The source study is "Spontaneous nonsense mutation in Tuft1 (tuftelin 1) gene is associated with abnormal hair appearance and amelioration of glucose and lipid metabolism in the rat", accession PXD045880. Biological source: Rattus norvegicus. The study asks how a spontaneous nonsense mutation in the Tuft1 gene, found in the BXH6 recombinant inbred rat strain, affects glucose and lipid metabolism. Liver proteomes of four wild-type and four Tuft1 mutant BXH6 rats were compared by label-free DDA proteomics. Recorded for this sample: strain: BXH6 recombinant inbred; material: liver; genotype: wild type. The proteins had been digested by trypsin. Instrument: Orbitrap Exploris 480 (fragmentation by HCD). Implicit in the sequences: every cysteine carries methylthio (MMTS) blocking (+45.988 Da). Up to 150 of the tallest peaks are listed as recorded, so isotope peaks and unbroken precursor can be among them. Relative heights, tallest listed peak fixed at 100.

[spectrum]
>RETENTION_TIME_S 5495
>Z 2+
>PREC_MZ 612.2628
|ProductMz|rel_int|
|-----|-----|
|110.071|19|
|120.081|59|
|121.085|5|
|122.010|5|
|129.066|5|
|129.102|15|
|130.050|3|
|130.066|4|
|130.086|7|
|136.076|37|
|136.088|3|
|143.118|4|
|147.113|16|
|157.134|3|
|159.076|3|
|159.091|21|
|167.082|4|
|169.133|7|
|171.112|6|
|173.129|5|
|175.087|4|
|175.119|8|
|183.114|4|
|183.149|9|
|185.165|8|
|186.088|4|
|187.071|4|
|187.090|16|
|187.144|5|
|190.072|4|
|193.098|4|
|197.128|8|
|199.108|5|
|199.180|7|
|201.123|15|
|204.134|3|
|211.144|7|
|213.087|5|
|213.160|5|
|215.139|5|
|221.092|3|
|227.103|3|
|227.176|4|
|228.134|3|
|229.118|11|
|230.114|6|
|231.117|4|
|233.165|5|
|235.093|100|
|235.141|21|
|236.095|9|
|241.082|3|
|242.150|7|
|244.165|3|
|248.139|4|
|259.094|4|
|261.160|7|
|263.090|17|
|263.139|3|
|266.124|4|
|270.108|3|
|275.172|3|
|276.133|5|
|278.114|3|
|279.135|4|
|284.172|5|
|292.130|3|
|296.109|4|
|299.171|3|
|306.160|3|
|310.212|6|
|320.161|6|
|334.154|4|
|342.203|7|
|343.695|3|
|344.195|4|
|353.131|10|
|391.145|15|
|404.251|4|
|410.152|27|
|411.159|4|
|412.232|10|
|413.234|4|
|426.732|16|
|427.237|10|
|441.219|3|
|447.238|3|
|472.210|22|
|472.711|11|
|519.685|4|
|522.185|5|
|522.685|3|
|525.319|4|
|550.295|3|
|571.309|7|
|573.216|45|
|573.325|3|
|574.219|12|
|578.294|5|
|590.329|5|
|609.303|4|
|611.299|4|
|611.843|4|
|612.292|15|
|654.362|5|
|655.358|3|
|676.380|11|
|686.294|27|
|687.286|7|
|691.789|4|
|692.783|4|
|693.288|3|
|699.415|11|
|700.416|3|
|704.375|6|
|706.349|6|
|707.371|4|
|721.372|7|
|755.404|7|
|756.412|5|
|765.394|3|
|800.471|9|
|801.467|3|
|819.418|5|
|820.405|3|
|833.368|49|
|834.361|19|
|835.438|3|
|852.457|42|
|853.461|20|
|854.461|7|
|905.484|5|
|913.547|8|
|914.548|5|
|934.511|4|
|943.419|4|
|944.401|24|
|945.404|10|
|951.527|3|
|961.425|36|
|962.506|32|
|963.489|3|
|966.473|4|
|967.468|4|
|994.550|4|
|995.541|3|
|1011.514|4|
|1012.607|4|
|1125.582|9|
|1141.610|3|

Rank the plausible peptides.
CIQFIYGGCK 0.99

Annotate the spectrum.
[(235.093, "a2"), (120.081, "immonium F"), (833.368, "y7"), (573.216, "y5"), (136.076, "immonium Y"), (961.425, "y8"), (686.294, "y6"), (410.152, "y4"), (944.401, "y8-NH3"), (263.090, "b2"), (147.113, "y1"), (129.102, "y1-H2O"), (391.145, "b3"), (574.219, "y5 13C"), (945.404, "y8-NH3 13C"), (353.131, "y3"), (236.095, "a2 13C"), (261.160, "int(FI)"), (130.086, "y1-NH3"), (242.150, "int(IQ)"), (122.010, "a1"), (233.165, "int(FI-CO)"), (121.085, "immonium F 13C"), (276.133, "int(QF)"), (193.098, "int(YG-CO)"), (248.139, "int(QF-CO)"), (411.159, "y4 13C"), (296.109, "y2"), (278.114, "int(YGG)"), (221.092, "int(YG)")]

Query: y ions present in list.
y1, y2, y3, y4, y5, y6, y7 and y8.

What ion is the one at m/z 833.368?
At m/z 833.368 the ion is y7, which denotes the last 7 residues (FIYGGCK), charge 1+.